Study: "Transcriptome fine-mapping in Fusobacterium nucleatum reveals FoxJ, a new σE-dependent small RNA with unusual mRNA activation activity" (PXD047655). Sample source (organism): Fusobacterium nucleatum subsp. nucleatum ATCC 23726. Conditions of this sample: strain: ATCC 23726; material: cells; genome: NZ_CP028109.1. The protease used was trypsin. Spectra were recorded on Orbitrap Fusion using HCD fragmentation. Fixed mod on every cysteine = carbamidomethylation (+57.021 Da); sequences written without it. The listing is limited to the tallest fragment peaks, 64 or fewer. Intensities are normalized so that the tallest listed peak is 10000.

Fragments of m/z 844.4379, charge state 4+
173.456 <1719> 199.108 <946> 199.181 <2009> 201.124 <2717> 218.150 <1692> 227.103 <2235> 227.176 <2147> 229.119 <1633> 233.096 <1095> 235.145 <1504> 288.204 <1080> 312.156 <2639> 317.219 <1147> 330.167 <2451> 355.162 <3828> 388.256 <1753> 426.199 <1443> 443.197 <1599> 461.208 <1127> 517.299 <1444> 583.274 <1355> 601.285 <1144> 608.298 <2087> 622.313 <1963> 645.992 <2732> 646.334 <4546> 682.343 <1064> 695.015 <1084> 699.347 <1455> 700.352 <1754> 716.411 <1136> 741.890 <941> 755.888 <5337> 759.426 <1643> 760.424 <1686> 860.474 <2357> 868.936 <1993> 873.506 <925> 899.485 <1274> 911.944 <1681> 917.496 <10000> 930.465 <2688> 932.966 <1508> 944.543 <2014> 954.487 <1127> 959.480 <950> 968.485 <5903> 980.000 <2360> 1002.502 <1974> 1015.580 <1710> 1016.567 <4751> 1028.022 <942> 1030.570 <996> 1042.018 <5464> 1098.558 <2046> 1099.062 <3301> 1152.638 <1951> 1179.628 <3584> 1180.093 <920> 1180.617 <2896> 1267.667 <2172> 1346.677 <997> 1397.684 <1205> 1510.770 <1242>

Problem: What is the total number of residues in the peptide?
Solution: The peptide has 30 residues.

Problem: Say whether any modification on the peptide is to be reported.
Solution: No, nothing to report.

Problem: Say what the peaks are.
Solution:
internal-PE-CO	199.108
internal-IL-CO	199.181
y2-NH3	201.124
y2	218.150
internal-PE	227.103
internal-IL	227.176
internal-DI	229.119
y3	317.219
internal-PEQ	355.162
y4	388.256
internal-PEQA	426.199
y5	517.299
b16^3+	622.313
b17^3+	645.992
b18^3+	695.015
b12^2+	699.347
b6	716.411
b13^2+	755.888
y7	759.426
y8	860.474
b15^2+	868.936
y9-H2O	899.485
y9	917.496
b16^2+	932.966
b17-H2O^2+	959.480
b17^2+	968.485
y10	1016.567
b9	1030.570
b18^2+	1042.018
b19^2+	1098.558
b19^2+ M+1	1099.062
y11	1179.628
b20^2+	1180.093
b12	1397.684
b13	1510.770

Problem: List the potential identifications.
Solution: GFREILEGKHDDIPEQAFLYVGTIEEAVAK, 99%

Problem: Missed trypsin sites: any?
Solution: 2; cleavage was missed after R3 and K9.

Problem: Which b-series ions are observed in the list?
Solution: b6, b9, b12, b13, b15, b16, b17, b18, b19 and b20.